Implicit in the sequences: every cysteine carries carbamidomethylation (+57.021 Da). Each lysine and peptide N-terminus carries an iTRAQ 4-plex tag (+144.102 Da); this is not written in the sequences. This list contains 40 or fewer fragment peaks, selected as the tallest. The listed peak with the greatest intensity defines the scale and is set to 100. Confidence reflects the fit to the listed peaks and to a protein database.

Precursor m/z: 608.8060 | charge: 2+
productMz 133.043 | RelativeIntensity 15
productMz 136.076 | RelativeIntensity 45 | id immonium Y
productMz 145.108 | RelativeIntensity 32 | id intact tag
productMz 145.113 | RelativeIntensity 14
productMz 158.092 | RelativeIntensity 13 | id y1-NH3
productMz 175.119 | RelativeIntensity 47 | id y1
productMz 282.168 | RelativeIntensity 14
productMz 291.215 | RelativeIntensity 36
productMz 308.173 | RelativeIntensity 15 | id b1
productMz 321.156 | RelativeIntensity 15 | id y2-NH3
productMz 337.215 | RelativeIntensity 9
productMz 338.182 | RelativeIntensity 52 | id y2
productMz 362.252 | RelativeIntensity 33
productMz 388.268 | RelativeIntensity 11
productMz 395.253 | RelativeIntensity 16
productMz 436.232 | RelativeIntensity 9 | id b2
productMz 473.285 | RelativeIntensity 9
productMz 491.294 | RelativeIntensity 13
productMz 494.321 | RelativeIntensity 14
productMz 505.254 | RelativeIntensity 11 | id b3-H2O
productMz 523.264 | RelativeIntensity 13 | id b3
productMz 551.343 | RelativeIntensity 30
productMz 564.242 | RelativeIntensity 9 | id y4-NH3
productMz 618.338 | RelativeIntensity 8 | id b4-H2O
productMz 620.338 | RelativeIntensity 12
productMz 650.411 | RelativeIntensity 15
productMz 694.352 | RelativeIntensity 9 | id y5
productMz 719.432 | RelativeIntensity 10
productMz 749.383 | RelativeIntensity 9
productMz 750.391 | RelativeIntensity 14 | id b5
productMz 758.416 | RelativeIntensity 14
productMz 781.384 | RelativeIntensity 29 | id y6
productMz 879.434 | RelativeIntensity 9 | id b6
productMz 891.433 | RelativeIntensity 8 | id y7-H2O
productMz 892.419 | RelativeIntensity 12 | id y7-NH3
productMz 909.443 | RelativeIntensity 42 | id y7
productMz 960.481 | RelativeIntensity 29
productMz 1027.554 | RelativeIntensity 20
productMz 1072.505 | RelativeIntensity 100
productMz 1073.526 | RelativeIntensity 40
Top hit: YQSLNEYR 99%
Mass error: -2.6 ppm
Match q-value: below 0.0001
Protein's organism: Mus musculus
Measured neutral mass: 1215.597 Da
Stretches of unproven order: L4-N5

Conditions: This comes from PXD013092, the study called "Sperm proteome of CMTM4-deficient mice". The sample was prepared from Mus musculus. Recorded for this sample: material: sperm; itraq mix: Cmtm4 knockout and wild type. Digestion enzyme: trypsin. The mass spectrometer was Q Exactive.